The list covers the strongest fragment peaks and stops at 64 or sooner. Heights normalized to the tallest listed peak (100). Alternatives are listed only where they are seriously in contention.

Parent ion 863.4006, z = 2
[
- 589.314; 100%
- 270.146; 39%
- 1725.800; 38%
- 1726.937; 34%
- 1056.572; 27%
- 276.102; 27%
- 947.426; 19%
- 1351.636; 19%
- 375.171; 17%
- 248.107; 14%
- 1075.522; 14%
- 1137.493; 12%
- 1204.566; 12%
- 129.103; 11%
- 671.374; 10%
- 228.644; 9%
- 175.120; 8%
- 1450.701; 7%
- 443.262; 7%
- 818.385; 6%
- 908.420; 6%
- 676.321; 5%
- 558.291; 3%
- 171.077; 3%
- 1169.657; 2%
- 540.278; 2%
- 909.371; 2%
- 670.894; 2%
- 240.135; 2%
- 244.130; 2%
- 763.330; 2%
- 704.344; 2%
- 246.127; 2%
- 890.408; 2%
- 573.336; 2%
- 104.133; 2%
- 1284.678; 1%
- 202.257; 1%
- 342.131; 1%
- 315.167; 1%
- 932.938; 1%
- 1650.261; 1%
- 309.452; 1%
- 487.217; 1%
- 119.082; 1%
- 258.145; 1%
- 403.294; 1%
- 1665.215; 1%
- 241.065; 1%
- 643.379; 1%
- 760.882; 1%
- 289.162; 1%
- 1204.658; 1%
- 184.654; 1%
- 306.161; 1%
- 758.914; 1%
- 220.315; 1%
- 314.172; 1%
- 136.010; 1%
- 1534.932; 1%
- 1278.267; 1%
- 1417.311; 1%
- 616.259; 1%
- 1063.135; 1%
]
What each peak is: y1 175.120, int. EK-H2O 240.135, a2 248.107, int. EK 258.145, b2 276.102, y2 306.161, b3 375.171, int. KEND 487.217, y5 589.314, y11++ 676.321, y6 704.344, y7 818.385, b7-H2O 890.408, b7 908.420, y8 947.426, y9 1075.522, b9 1137.493, y10 1204.566, y11 1351.636, y12 1450.701, parent 1725.800
Peptide matches:
1. TC(pam)VFEKENDPSVMR - likely
Measured neutral mass: 1724.787 Da

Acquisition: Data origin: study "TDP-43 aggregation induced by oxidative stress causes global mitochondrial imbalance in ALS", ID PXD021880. The sample was prepared from Mus musculus. The protein sample was treated with trypsin for digestion. Data were collected on Q Exactive HF. Multiply charged fragments may be listed at their singly charged m/z, since the data were charge-deconvoluted.